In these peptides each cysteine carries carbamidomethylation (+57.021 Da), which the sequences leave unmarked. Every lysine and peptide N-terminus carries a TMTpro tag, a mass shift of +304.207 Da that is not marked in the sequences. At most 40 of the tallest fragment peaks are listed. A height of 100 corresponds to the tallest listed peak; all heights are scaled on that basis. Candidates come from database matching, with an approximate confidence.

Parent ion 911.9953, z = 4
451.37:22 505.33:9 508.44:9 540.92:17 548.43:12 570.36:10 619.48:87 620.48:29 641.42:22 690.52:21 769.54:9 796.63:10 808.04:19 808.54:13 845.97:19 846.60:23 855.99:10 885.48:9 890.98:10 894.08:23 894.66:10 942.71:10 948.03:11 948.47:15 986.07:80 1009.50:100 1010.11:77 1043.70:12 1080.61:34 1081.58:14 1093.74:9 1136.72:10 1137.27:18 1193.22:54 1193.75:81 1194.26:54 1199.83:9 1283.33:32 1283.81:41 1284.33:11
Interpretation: STSASAEAAPDGPALEEAAGPLVPGLVLGGFGK (0.60)
Neutral mass: 3643.952 Da
What each peak is: 451.37 -> y1, 508.44 -> y2, 769.54 -> y5, 808.04 -> y14(2+), 1009.50 -> b8, 1080.61 -> b9, 1081.58 -> b9 13C, 1283.33 -> y24(2+)

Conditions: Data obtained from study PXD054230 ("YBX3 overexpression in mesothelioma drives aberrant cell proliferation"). Biological source: Homo sapiens. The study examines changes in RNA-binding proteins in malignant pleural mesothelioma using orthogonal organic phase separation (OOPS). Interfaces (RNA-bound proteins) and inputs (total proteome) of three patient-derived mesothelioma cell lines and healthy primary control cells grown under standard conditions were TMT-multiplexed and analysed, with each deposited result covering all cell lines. Sample details: material: cultured cells; extract: OOPS interface (RNA-bound proteins); mixed conditions: mesothelioma patient-derived cell lines 7T, 8T, 13T and healthy primary control cells. Digestion: trypsin. Setup: Orbitrap Fusion Lumos, CID. Fragments were measured at unit resolution, so match them within 0.5 m/z.